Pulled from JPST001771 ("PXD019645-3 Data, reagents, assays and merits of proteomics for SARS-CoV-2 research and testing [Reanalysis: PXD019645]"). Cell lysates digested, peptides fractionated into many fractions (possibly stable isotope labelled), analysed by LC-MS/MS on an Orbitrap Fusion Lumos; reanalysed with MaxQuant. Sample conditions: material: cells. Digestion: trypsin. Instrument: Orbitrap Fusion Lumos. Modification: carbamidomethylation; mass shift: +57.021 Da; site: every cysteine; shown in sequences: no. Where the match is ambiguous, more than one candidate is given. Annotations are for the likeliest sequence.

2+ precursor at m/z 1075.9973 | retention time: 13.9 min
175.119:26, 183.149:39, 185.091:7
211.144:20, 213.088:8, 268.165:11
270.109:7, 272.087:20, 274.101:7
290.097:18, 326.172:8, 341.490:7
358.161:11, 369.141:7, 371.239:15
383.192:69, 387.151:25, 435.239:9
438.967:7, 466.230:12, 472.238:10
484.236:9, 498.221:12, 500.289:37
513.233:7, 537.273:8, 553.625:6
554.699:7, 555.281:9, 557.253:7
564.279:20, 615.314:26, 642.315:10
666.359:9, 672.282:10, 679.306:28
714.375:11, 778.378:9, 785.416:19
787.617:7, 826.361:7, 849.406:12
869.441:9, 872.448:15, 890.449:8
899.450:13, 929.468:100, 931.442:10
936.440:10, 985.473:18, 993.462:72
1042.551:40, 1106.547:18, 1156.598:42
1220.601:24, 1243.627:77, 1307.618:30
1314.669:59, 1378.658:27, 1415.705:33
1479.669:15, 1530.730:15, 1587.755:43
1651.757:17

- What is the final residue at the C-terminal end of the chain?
  R = arginine.

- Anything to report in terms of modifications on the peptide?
  Yes. Reportable: oxidation on M20.

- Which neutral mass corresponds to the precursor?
  Result 2149.980 Da; calc: (m/z − 1.00728) × 2.

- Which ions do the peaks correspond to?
  y1 +R (175.12) | y3 +LM(ox) (435.24) | y4 +E (564.28) | y5 +D (679.31) | y6 +V (778.38) | y7 +A (849.41) | y8 +S (936.44) | y9 +G (993.46) | y10 +L (1106.55) | y11 +N (1220.60) | y12 +S (1307.62) | y13 +A (1378.66) | y16 +GDT (1651.76) | y18(2+) +PL (931.44) | b3 +SSD (290.10) | b4 +P (387.15) | b6 +LG (557.25) | b7 +D (672.28) | y3-64 (371.24) | y6-64 (714.38) | y7-64 (785.42) | y8-64 (872.45) | y9-64 (929.47) | y10-64 (1042.55) | y11-64 (1156.60) | y12-64 (1243.63) | y13-64 (1314.67) | y14-64 (1415.71) | y15-64 (1530.73) | y16-64 (1587.76) | y18-64(2+) (899.45) | b3-18 (272.09) | b4-18 (369.14) | b9-18 (826.36) | internal-PLG (268.17) | internal-GDT (274.10) | internal-DPL (326.17) | internal-DEL (358.16) | internal-DPLG (383.19) | internal-PLGDT (484.24)

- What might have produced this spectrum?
  SSDPLGDTASNLGSAVDELM(ox)R - 99%